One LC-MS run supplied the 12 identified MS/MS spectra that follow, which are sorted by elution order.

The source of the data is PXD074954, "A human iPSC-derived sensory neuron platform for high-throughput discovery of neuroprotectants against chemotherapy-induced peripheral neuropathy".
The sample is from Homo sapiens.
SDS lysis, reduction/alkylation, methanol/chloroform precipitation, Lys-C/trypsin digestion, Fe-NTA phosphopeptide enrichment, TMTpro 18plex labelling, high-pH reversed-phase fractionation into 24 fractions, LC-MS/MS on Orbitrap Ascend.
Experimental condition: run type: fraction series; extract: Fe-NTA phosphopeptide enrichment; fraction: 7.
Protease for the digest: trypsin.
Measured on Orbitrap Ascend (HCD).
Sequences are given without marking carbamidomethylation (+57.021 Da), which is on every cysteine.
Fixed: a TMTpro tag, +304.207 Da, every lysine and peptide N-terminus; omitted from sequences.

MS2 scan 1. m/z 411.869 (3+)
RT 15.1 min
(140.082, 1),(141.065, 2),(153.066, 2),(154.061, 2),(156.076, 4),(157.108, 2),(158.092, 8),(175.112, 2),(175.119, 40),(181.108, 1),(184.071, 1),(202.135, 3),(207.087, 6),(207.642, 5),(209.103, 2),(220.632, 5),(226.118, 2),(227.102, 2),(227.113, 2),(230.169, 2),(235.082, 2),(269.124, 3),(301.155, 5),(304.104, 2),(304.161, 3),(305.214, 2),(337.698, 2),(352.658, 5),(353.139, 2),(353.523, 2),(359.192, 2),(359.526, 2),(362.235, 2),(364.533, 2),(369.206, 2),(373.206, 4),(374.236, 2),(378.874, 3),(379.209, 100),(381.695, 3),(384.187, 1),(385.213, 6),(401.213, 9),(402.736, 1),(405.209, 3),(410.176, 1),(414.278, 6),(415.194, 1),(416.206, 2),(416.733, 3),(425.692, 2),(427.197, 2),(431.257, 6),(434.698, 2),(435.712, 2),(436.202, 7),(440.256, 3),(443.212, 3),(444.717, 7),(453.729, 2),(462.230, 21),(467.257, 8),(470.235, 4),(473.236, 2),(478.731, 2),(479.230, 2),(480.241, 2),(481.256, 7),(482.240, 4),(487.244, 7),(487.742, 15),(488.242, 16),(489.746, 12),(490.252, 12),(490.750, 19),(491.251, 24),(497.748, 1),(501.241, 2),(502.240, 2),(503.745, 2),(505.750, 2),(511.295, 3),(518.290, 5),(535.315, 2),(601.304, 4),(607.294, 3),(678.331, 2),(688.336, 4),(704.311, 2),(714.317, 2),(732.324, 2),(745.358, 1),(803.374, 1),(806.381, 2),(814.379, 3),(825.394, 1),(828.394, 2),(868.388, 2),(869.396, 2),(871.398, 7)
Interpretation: S(ph)GSRGTER [confident, 99%]
Backbone bonds with an ion: 5 of 7 | Source protein: Scaffold attachment factor B1 (SAFB, Q15424) | Position in protein: 555-562 | Protein's organism: Homo sapiens
Assigned peaks:
- 157.108: y1-H2O
- 158.092: y1-NH3
- 175.119: y1
- 301.155: y5-NH3²⁺
- 304.161: y2
- 305.214: tag ion
- 337.698: b4-H3PO4²⁺
- 379.209: prec-H3PO4³⁺
- 381.695: y7²⁺
- 405.209: y3
- 415.194: b5²⁺
- 416.733: b6-H3PO4²⁺
- 431.257: b2-H3PO4
- 462.230: y4
- 481.256: b7-H3PO4²⁺
- 501.241: a2
- 518.290: b3-H3PO4
- 601.304: y5-NH3
- 688.336: y6-NH3
- 745.358: y7-NH3

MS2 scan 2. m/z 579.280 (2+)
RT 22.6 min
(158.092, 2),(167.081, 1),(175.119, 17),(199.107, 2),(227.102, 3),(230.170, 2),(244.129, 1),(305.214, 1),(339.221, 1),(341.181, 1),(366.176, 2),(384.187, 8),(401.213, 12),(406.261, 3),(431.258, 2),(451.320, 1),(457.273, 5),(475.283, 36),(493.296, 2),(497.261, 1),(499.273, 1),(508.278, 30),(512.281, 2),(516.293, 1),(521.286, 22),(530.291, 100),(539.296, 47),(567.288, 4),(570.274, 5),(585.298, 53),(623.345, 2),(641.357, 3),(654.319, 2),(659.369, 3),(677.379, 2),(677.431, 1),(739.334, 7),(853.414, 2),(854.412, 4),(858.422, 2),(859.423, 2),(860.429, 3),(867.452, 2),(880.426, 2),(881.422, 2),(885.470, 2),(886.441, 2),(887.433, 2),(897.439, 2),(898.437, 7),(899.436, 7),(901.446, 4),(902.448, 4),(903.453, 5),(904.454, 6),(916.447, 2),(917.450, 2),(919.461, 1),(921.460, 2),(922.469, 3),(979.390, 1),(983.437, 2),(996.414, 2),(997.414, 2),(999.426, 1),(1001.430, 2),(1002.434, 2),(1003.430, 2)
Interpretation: TS(ph)PSPER [confident, 98%]
Backbone bonds with an ion: 4 of 6 | Source protein: Tripartite motif-containing protein 14 (TRIM14, Q14142) | Position in protein: 253-259 | Protein's organism: Homo sapiens
Assigned peaks:
- 158.092: y1-NH3
- 175.119: y1
- 199.107: int. PE-CO
- 227.102: int. PE
- 305.214: tag ion
- 384.187: y3-NH3
- 401.213: y3
- 406.261: b1
- 475.283: b2-H3PO4
- 530.291: prec-H3PO4²⁺
- 567.288: y5-H2O
- 570.274: prec-H2O²⁺
- 585.298: y5
- 654.319: y6-H3PO4
- 659.369: b4-H3PO4
- 739.334: b4-H2O
- 885.470: b6-H3PO4
- 983.437: b6

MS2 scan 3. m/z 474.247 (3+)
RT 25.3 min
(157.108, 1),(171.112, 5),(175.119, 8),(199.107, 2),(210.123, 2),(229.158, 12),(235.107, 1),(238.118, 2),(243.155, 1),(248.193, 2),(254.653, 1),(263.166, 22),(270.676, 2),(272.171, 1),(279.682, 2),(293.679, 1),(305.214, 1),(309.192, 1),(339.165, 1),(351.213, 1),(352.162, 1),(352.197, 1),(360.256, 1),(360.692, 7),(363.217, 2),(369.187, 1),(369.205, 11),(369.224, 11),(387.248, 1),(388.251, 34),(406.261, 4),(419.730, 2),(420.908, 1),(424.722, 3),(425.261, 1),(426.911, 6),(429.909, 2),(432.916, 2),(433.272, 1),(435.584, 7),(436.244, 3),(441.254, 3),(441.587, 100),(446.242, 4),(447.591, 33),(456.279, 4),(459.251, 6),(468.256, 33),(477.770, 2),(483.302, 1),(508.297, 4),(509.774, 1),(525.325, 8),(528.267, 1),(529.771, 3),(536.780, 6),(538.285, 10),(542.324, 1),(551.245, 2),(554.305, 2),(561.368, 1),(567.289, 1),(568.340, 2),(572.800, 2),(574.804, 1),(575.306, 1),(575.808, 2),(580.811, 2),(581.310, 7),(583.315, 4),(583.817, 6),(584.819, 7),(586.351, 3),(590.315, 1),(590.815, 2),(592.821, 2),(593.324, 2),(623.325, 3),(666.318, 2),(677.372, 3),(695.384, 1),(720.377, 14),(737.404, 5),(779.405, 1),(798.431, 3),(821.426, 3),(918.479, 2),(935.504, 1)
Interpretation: T(ph)PTPDRPPR [confident, 99%]
Backbone bonds with an ion: 7 of 8 | Source protein: DNA damage-inducible transcript 4 protein (DDIT4, Q9NX09) | Position in protein: 23-31 | Protein's organism: Homo sapiens
Assigned peaks:
- 157.108: y1-H2O
- 171.112: int. PT-CO
- 175.119: y1
- 199.107: int. PT
- 254.653: y4-NH3²⁺
- 263.166: y4²⁺
- 272.171: y2
- 305.214: tag ion
- 351.213: y3-H2O
- 352.197: y3-NH3
- 360.692: y6-NH3²⁺
- 369.187: int. PDR
- 369.205: y6²⁺
- 369.224: y3
- 419.730: y7²⁺
- 441.587: prec-H3PO4³⁺
- 459.251: y8-H2O²⁺
- 468.256: y8²⁺
- 477.770: b6-H3PO4²⁺
- 508.297: y4-NH3
- 525.325: y4
- 567.289: int. PTPDR
- 586.351: b3-H3PO4
- 623.325: y5-NH3
- 666.318: b3-H2O
- 720.377: y6-NH3
- 737.404: y6
- 798.431: b5-H3PO4
- 821.426: y7-NH3
- 918.479: y8-NH3
- 935.504: y8

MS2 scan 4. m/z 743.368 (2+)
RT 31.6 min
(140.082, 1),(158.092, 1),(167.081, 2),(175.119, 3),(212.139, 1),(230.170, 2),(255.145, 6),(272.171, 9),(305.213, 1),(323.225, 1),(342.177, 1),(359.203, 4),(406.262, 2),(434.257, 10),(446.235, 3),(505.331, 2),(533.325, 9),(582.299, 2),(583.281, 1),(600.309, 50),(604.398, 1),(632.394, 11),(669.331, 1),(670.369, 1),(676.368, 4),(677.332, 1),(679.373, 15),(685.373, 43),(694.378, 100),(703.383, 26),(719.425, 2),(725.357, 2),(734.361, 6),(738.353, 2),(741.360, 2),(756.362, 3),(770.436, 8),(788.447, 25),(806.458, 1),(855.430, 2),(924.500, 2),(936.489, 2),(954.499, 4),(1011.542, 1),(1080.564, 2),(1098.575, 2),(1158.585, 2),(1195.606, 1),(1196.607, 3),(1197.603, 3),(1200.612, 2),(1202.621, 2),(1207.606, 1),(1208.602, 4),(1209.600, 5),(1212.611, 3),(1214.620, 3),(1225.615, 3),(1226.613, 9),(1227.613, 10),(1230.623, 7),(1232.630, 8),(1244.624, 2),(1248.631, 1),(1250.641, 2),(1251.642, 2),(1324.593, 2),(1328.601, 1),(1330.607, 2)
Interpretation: EVVSS(ph)PGSSPR [confident, 99%]
Backbone bonds with an ion: 9 of 10 | Source protein: Striated muscle preferentially expressed protein kinase (SPEG, Q15772) | Position in protein: 2937-2947 | Protein's organism: Homo sapiens
Assigned peaks:
- 158.092: y1-NH3
- 175.119: y1
- 255.145: y2-NH3
- 272.171: y2
- 305.213: tag ion
- 342.177: y3-NH3
- 359.203: y3
- 406.262: a1
- 434.257: b1
- 446.235: y4
- 505.331: a2
- 533.325: b2
- 582.299: y6-H2O
- 583.281: y6-NH3
- 600.309: y6
- 604.398: a3
- 632.394: b3
- 669.331: y7-H3PO4
- 694.378: prec-H3PO4²⁺
- 719.425: b4
- 734.361: prec-H2O²⁺
- 756.362: y8-H3PO4
- 788.447: b5-H3PO4
- 855.430: y9-H3PO4
- 954.499: y10-H3PO4

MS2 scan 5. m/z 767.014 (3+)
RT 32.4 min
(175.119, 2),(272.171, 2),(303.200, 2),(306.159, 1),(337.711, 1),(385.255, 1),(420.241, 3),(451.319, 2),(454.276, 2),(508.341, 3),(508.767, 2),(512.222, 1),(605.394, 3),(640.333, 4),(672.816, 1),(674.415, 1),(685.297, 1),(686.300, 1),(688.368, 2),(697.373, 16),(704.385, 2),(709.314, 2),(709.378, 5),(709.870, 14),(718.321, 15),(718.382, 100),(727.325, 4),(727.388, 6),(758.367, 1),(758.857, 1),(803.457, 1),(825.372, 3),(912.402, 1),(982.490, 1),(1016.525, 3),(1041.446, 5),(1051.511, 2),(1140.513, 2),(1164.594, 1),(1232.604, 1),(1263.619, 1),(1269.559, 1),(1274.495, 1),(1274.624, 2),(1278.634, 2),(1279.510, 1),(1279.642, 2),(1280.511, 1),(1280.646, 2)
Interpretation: STCGDSEVEEES(ph)PGK [probable, 90%]
Backbone bonds with an ion: 8 of 14 | Source protein: Bromodomain-containing protein 1 (BRD1, O95696) | Position in protein: 803-817 | Protein's organism: Homo sapiens
Assigned peaks:
- 303.200: y3²⁺
- 337.711: y4-H3PO4²⁺
- 451.319: y1
- 508.341: y2
- 605.394: y3
- 674.415: y4-H3PO4
- 803.457: y5-H3PO4
- 825.372: b5
- 912.402: b6
- 1041.446: b7
- 1140.513: b8
- 1269.559: b9

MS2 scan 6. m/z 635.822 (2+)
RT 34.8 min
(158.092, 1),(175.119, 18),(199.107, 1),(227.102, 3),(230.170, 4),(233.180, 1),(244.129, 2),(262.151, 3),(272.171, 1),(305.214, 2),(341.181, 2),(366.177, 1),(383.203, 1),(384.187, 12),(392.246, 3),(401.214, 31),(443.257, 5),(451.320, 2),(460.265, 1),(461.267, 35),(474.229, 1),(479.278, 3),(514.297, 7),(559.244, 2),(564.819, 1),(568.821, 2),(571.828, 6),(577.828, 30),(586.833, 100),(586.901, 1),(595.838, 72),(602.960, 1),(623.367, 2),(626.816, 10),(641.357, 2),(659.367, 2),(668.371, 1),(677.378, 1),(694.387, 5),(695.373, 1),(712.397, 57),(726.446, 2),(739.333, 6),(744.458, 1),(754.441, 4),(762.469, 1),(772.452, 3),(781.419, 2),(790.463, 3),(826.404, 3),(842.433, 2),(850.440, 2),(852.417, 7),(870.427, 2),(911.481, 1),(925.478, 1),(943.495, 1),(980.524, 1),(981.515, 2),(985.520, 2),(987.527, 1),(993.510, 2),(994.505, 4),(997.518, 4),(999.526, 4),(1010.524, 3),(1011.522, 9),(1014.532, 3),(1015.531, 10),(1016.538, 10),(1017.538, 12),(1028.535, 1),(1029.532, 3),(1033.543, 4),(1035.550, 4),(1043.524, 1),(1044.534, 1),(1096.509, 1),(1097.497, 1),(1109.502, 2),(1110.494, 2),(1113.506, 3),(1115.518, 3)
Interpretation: SS(ph)PTLPER [confident, 99%]
Backbone bonds with an ion: 5 of 7 | Source protein: Iroquois-class homeodomain protein IRX-1 (IRX1, P78414) | Position in protein: 432-439 | Protein's organism: Homo sapiens
Assigned peaks:
- 158.092: y1-NH3
- 175.119: y1
- 199.107: int. PT
- 227.102: int. PE
- 305.214: tag ion
- 383.203: y3-H2O
- 384.187: y3-NH3
- 392.246: b1
- 401.214: y3
- 461.267: b2-H3PO4
- 514.297: y4
- 559.244: b2
- 586.833: prec-H3PO4²⁺
- 626.816: prec-H2O²⁺
- 659.367: b4-H3PO4
- 694.387: y6-H2O
- 695.373: y6-NH3
- 712.397: y6
- 739.333: b4-H2O
- 772.452: b5-H3PO4
- 781.419: y7-H3PO4
- 842.433: a5
- 852.417: b5-H2O
- 870.427: b5

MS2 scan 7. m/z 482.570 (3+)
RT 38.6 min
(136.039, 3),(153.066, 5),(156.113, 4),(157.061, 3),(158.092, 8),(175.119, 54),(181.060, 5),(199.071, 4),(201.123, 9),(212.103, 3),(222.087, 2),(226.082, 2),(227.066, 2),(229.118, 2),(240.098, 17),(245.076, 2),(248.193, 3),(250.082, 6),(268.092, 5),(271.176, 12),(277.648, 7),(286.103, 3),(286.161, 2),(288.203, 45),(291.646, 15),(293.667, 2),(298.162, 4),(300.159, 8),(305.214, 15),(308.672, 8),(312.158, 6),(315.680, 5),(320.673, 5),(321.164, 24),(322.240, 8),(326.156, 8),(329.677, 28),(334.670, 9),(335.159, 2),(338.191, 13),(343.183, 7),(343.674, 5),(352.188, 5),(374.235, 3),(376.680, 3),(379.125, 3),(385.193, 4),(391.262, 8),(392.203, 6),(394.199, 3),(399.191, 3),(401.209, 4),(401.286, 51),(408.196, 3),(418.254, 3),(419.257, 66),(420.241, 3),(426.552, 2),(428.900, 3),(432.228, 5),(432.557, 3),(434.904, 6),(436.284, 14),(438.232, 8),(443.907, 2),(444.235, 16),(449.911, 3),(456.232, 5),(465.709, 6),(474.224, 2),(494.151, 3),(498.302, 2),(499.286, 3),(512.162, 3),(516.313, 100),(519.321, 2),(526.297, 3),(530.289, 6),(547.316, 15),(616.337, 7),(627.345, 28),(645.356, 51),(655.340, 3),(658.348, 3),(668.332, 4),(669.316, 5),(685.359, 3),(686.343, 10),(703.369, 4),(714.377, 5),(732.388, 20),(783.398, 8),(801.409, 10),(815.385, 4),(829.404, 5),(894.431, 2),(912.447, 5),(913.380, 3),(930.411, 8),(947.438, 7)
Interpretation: NQS(ph)SEDILR [confident, 98%]
Backbone bonds with an ion: 8 of 8 | Source protein: Apoptosis-stimulating of p53 protein 2 (TP53BP2, Q13625) | Position in protein: 478-486 | Protein's organism: Homo sapiens
Assigned peaks:
- 158.092: y1-NH3
- 175.119: y1
- 201.123: int. DI-CO
- 227.066: int. ED-H2O
- 229.118: int. DI
- 245.076: int. ED
- 271.176: y2-NH3
- 288.203: y2
- 305.214: tag ion
- 391.262: a1
- 401.209: y7-H3PO4²⁺
- 401.286: y3
- 419.257: b1
- 449.911: prec-H3PO4³⁺
- 498.302: y4-H2O
- 499.286: y4-NH3
- 516.313: y4
- 519.321: a2
- 530.289: b2-NH3
- 547.316: b2
- 616.337: b3-H3PO4
- 627.345: y5-H2O
- 645.356: y5
- 703.369: b4-H3PO4
- 714.377: y6-H2O
- 732.388: y6
- 801.409: y7-H3PO4
- 947.438: b6-H3PO4

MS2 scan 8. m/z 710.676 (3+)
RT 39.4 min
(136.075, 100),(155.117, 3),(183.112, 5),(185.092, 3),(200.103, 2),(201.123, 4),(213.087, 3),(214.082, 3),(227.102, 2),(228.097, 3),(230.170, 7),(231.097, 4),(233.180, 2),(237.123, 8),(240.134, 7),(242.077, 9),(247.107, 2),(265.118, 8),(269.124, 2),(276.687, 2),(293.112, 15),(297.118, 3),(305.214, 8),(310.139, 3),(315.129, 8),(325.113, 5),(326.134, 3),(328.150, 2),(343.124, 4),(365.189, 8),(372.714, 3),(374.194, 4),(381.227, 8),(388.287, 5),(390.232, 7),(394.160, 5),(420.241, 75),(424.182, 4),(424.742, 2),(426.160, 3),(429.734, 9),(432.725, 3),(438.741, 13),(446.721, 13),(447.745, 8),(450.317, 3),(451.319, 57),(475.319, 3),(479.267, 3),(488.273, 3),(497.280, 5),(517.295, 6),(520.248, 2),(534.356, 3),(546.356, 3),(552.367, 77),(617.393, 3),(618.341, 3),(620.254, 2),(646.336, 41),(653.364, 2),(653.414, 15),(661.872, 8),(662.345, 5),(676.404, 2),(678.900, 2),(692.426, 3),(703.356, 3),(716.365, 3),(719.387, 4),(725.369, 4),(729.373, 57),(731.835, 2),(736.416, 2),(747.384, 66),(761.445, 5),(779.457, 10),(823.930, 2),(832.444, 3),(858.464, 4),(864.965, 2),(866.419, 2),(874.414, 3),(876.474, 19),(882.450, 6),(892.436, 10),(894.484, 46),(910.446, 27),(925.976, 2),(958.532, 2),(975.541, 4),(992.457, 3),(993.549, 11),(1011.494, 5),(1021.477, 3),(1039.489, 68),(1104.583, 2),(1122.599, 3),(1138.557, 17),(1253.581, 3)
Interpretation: DPETYEVDS(ph)GTTK [confident, 98%]
Backbone bonds with an ion: 11 of 12 | Source protein: DNA-directed RNA polymerase I subunit RPA43 (POLR1F, Q3B726) | Position in protein: 234-246 | Protein's organism: Homo sapiens
Assigned peaks:
- 136.075: imm Y
- 213.087: int. ET-H2O
- 227.102: int. PE
- 231.097: int. ET
- 237.123: int. TY-CO
- 247.107: int. TY-H2O
- 265.118: int. TY
- 276.687: y2²⁺
- 293.112: int. YE
- 305.214: tag ion
- 310.139: int. PET-H2O
- 328.150: int. PET
- 390.232: y5-H3PO4²⁺
- 394.160: int. ETY
- 420.241: b1
- 447.745: y6-H3PO4²⁺
- 451.319: y1
- 497.280: y7-H3PO4²⁺
- 517.295: b2
- 534.356: y2-H2O
- 552.367: y2
- 618.341: a3
- 620.254: int. PETYE
- 646.336: b3
- 653.414: y3
- 692.426: y4-H2O
- 719.387: a4
- 729.373: b4-H2O
- 747.384: b4
- 779.457: y5-H3PO4
- 882.450: a5
- 892.436: b5-H2O
- 894.484: y6-H3PO4
- 910.446: b5
- 992.457: y6
- 993.549: y7-H3PO4
- 1011.494: a6
- 1021.477: b6-H2O
- 1039.489: b6
- 1122.599: y8-H3PO4
- 1138.557: b7
- 1253.581: b8

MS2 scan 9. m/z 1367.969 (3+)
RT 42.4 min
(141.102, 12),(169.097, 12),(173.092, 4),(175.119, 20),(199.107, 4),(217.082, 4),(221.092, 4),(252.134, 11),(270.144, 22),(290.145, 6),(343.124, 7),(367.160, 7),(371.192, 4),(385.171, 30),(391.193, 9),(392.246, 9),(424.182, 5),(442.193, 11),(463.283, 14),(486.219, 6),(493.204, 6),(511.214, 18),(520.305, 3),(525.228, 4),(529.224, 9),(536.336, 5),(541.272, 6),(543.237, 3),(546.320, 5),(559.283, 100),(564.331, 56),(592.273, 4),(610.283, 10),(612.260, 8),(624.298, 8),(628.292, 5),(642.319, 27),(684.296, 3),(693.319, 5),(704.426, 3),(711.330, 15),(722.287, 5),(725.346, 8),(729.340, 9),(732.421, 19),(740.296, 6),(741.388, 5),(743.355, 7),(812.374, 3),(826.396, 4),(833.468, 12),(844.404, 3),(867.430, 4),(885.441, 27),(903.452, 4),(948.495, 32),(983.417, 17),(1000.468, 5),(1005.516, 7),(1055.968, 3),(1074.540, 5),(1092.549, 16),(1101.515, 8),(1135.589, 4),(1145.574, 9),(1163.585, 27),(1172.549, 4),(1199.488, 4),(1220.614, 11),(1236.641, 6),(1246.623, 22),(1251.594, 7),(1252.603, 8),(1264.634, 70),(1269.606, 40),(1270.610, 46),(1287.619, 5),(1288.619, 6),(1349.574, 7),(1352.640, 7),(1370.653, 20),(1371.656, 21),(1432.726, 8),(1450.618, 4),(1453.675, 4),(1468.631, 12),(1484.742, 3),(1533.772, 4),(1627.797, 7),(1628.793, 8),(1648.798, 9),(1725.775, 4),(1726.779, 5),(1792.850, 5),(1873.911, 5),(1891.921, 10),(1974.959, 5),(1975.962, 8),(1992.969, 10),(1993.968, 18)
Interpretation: SATPATDGSATPATDGSVTPATDGSITPATDGSVT(ph)PATDR [confident, 99%]
Backbone bonds with an ion: 26 of 39 | Source protein: CaM kinase-like vesicle-associated protein (CAMKV, Q8NCB2) | Position in protein: 385-424 | Protein's organism: Homo sapiens
Assigned peaks:
- 141.102: int. PA-CO
- 169.097: int. PA
- 173.092: int. AT
- 175.119: y1
- 199.107: int. TP
- 217.082: int. TD
- 252.134: int. ATP-H2O
- 270.144: int. ATP
- 290.145: y2
- 371.192: int. TPAT
- 385.171: int. PATD
- 391.193: y3
- 392.246: b1
- 442.193: int. PATDG
- 463.283: b2
- 529.224: int. PATDGS
- 536.336: a3
- 541.272: y5-H2O
- 546.320: b3-H2O
- 559.283: y5
- 564.331: b3
- 642.319: y6-H3PO4
- 684.296: y13²⁺
- 704.426: a5
- 722.287: y6-H2O
- 732.421: b5
- 740.296: y6
- 741.388: y7-H3PO4
- 833.468: b6
- 885.441: y9-H3PO4
- 948.495: b7
- 983.417: y9
- 1000.468: y10-H3PO4
- 1005.516: b8
- 1074.540: b9-H2O
- 1092.549: b9
- 1101.515: y11-H3PO4
- 1135.589: a10
- 1145.574: b10-H2O
- 1163.585: b10
- 1172.549: y12-H3PO4
- 1199.488: y11
- 1236.641: a11
- 1246.623: b11-H2O
- 1264.634: b11
- 1269.606: y13-H3PO4
- 1270.610: y13-H3PO4 isotope
- 1349.574: y13-H2O
- 1370.653: y14-H3PO4
- 1371.656: y14-H3PO4 isotope
- 1432.726: b13
- 1450.618: y14-H2O
- 1468.631: y14
- 1533.772: b14
- 1627.797: y17-H3PO4
- 1628.793: y17-H3PO4 isotope
- 1648.798: b15
- 1725.775: y17
- 1726.779: y17 isotope
- 1792.850: b17
- 1873.911: b18-H2O
- 1891.921: b18
- 1974.959: b19-H2O
- 1975.962: b19-H2O isotope
- 1992.969: b19
- 1993.968: b19 isotope

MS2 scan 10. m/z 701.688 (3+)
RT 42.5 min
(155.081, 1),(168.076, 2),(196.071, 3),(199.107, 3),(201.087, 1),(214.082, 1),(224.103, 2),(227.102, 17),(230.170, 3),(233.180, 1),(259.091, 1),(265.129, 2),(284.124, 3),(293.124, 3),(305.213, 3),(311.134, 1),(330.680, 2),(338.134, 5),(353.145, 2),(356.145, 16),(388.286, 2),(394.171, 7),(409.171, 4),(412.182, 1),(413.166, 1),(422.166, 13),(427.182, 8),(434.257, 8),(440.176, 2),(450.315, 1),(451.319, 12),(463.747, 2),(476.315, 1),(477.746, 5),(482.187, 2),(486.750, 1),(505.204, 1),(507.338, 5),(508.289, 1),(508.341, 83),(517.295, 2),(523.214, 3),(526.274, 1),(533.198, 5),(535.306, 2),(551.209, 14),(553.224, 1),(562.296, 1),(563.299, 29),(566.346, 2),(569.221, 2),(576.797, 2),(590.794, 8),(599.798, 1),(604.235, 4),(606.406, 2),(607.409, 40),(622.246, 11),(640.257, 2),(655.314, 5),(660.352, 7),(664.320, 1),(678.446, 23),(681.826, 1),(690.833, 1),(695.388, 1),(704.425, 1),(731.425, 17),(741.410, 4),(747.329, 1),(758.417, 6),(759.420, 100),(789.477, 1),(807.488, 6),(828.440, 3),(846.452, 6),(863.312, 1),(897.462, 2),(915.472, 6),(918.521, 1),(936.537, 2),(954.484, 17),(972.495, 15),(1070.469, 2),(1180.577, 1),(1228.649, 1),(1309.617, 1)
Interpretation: EEPVSS(ph)GPEEAVGK [confident, 98%]
Backbone bonds with an ion: 12 of 13 | Source protein: Nucleolar protein 56 (NOP56, O00567) | Position in protein: 565-578 | Protein's organism: Homo sapiens
Assigned peaks:
- 155.081: int. GP
- 199.107: int. EP-CO
- 201.087: int. EA
- 227.102: int. EP
- 259.091: int. EE
- 284.124: int. GPE
- 305.213: tag ion
- 338.134: int. PEE-H2O
- 356.145: int. PEE
- 413.166: int. GPEE
- 427.182: int. PEEA
- 434.257: b1
- 451.319: y1
- 508.289: y7-H2O²⁺
- 508.341: y2
- 517.295: y7²⁺
- 535.306: a2
- 563.299: b2
- 607.409: y3
- 660.352: b3
- 678.446: y4
- 731.425: a4
- 741.410: b4-H2O
- 759.420: b4
- 789.477: y5-H2O
- 807.488: y5
- 828.440: b5-H2O
- 846.452: b5
- 915.472: b6-H3PO4
- 918.521: y6-H2O
- 936.537: y6
- 972.495: b7-H3PO4
- 1070.469: b7

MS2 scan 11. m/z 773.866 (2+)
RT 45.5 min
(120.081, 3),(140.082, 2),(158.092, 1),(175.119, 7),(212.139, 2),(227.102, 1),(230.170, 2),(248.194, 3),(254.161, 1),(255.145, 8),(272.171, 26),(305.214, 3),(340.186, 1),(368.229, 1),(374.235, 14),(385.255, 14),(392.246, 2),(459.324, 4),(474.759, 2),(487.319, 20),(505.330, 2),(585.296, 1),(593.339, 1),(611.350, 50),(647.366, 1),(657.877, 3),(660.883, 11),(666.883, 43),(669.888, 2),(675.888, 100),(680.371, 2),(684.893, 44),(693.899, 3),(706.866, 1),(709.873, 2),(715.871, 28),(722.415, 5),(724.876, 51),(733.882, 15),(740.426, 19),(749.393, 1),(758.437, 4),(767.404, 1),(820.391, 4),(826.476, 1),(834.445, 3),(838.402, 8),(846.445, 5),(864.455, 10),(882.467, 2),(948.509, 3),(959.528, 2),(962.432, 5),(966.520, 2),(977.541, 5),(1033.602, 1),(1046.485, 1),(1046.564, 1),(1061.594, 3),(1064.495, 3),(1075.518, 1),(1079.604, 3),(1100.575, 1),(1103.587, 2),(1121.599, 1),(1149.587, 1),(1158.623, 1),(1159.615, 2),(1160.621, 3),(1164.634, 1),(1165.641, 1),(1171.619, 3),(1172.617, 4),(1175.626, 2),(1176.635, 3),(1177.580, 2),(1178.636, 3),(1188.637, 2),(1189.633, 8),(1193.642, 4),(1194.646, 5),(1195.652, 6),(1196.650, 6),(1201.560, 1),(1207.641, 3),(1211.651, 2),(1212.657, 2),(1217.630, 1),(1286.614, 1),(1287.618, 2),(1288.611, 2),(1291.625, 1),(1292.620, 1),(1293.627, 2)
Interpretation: S(ph)LPSS(ph)PELPR [probable, 95%]
Backbone bonds with an ion: 6 of 9 | Source protein: Dual specificity testis-specific protein kinase 1 (TESK1, Q15569) | Position in protein: 437-446 | Protein's organism: Homo sapiens
Assigned peaks:
- 158.092: y1-NH3
- 175.119: y1
- 254.161: y2-H2O
- 255.145: y2-NH3
- 272.171: y2
- 305.214: tag ion
- 340.186: int. PEL
- 368.229: y3-NH3
- 385.255: y3
- 487.319: b2-H3PO4
- 585.296: b2
- 593.339: y5-H2O
- 611.350: y5
- 680.371: y6-H3PO4
- 724.876: prec-H3PO4²⁺
- 767.404: y7-H3PO4
- 838.402: b5-H3PO4
- 864.455: y8-H3PO4
- 962.432: y8
- 977.541: y9-H3PO4
- 1064.495: b7-H3PO4
- 1075.518: y9
- 1177.580: b8-H3PO4

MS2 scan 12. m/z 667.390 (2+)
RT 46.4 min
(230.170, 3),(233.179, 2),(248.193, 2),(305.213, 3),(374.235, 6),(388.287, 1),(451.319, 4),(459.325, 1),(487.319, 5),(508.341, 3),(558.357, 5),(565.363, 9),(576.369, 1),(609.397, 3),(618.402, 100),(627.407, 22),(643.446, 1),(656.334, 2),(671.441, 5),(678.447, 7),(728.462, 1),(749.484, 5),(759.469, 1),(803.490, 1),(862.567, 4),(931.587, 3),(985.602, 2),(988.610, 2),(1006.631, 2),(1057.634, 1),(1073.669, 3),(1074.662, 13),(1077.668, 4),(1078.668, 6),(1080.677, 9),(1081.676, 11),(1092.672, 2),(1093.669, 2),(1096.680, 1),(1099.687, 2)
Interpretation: S(ph)LALGGK [confident, 99%]
Backbone bonds with an ion: 6 of 6 | Source protein: Pyrroline-5-carboxylate reductase 2 (PYCR2, Q96C36) | Position in protein: 312-318 | Protein's organism: Homo sapiens
Assigned peaks:
- 305.213: tag ion
- 451.319: y1
- 487.319: b2-H3PO4
- 508.341: y2
- 558.357: b3-H3PO4
- 565.363: y3
- 618.402: prec-H3PO4²⁺
- 656.334: b3
- 671.441: b4-H3PO4
- 678.447: y4
- 728.462: b5-H3PO4
- 749.484: y5
- 862.567: y6